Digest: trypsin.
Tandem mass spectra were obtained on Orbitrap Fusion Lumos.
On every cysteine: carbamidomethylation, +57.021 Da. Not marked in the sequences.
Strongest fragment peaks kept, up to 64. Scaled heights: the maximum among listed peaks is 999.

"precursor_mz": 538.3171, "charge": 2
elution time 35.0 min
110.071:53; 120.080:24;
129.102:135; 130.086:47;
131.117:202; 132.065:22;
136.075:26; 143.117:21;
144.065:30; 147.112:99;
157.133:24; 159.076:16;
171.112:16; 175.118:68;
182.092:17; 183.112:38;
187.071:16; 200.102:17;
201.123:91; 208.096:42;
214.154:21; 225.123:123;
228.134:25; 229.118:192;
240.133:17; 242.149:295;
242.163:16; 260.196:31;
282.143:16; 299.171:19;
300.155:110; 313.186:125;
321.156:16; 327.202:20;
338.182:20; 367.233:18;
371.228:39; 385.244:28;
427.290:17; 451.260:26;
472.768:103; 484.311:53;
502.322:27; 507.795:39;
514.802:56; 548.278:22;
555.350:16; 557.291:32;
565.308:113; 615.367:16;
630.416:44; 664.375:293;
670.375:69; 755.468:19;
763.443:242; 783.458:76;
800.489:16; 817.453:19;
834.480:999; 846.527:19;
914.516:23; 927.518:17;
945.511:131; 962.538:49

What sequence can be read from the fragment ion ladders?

Precursor at m/z 538.3171 and 2+, hence neutral mass 1074.620 Da.

y ions, from the C-terminus, starting at water plus a proton (19.018):
y1 175.118: +156.100 = R
y2 338.182: +163.064 = Y
y3 451.260: +113.078 = L/I
y4 565.308: +114.048 = N
y5 664.375: +99.067 = V
y6 763.443: +99.068 = V
y7 834.480: +71.037 = A
y8 962.538: +128.058 = Q
From the last y ion to the intact peptide (MH+): 113.09 = L/I

Start at 1.007 (a proton) and follow the b series from the N-terminus:
b2 242.149: +241.142 = tentatively L/I + Q, order unknown
b3 313.186: +71.037 = A

matched_peptide = LQAVVNLYR; calculated_mass = 1074.619 Da. Note that the steps do not separate L from I.

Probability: 99%
Annotated peaks:
immonium Y	136.08
int. AV-CO	143.12
int. AV	171.11
y1	175.12
int. QA	200.10
a2	214.15
b2-NH3	225.12
int. NL	228.13
b2	242.15
int. QAV	299.17
b3	313.19
y2-NH3	321.16
int. VNL	327.20
y2	338.18
y3	451.26
y4-NH3	548.28
y4	565.31
y5	664.38
y6	763.44
y7-NH3	817.45
y7	834.48
y8-NH3	945.51
y8	962.54